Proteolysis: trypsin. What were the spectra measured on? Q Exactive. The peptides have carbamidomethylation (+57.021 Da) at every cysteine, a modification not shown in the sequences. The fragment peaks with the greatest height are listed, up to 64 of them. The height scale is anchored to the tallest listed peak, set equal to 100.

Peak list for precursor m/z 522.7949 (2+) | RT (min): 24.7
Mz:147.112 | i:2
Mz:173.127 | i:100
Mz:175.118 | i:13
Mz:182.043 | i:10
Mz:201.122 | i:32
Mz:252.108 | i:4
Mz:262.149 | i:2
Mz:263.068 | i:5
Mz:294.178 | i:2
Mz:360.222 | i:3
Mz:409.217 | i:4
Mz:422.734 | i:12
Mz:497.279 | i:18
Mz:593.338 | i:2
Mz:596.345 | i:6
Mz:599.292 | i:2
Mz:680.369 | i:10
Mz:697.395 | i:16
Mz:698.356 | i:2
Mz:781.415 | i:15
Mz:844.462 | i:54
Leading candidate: TVFTVHNVK
ID confidence: 99%
Modifications: none
Formula: C48H77N13O13
Calculated monoisotopic mass: 1043.5764 Da
Precursor error: -1.1 ppm
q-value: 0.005
Stretches of unproven order: T1-V2, N7-V8
Marked peaks: [(147.112, "y1"), (360.222, "y3"), (497.279, "y4"), (596.345, "y5"), (697.395, "y6"), (844.462, "y7"), (422.734, "y7²⁺"), (201.122, "b2"), (680.369, "y6-NH3"), (173.127, "a2"), (252.108, "internal HN")]